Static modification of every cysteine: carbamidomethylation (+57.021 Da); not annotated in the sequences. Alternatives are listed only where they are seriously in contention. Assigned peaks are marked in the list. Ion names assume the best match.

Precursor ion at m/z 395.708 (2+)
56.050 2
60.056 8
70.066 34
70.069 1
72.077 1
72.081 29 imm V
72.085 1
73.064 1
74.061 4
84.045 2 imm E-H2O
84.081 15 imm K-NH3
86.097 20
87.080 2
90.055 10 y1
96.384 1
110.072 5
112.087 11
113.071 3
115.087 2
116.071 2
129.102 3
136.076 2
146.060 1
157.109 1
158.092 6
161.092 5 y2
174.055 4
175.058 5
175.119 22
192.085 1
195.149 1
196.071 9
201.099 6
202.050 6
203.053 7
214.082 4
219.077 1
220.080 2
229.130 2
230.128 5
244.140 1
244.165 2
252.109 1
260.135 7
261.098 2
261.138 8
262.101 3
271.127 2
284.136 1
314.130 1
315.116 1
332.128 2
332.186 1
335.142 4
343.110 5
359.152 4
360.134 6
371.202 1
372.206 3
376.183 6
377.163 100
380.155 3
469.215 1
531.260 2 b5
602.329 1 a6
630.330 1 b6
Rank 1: KAMEAVAA 0.40
Precursor neutral mass: 789.401 Da

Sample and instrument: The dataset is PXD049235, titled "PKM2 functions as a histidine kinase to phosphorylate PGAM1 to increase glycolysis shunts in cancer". Sample from Homo sapiens. Proteins were proteolysed with trypsin. MS2 spectra: HCD, acquired on Q Exactive HF.